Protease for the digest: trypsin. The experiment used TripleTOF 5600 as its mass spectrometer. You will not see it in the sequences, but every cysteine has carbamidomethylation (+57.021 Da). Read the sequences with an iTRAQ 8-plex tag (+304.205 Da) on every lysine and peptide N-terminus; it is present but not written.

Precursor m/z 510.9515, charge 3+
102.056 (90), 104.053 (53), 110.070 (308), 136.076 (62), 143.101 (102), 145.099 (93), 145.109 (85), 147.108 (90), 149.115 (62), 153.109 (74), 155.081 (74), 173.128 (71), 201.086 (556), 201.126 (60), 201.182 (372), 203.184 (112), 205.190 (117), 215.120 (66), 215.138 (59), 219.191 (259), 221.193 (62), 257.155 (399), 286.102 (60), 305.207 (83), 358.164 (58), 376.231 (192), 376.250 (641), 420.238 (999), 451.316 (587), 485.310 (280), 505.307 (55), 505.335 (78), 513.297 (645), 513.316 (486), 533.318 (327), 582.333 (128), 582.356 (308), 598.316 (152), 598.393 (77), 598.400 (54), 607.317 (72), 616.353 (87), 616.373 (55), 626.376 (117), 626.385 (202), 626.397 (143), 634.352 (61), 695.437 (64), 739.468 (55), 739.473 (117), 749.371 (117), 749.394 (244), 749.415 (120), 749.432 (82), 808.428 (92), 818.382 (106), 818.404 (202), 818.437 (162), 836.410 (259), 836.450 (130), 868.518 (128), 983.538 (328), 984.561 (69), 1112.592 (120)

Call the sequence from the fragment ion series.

The precursor ion (m/z 510.9515, charge 3+) has a neutral mass of 1529.833 Da.

y ladder, starting at 19.018 for water plus a proton, read from the C-terminus:
y1 451.316: +432.298 = K(+304.21)
y2 582.356: +131.040 = M
y3 695.437: +113.081 = L/I
Between the last y ion and the whole peptide (MH+): 835.40 = a gap, not read here

b series read N-terminus first; origin at a proton (1.007):
b1 420.238: +419.231 = D with the terminal +304.21
b2 533.318: +113.080 = L/I
b4 749.394: +216.076 = maybe D + T, or E + S; order not shown

From b 749.394, y 695.437 and the neutral mass: 87.02 = S

Partial sequence: DL<216.076>SLMK. Mass does not tell L from I, so L stands for either.

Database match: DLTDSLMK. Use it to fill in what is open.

216.076 = TD (calculated 216.075)
The peptide's calculated mass is 1529.858 Da.

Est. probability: 99%
Labelled peaks: b1 at 420.238 | y1 at 451.316 | b2 at 533.318 | y2 at 582.356 | b4 at 749.394 | b5-18 at 818.404 | b3-18 at 616.353 | whole tag at 305.207 | a2 at 505.335 | y3 at 695.437 | imm(M) at 104.053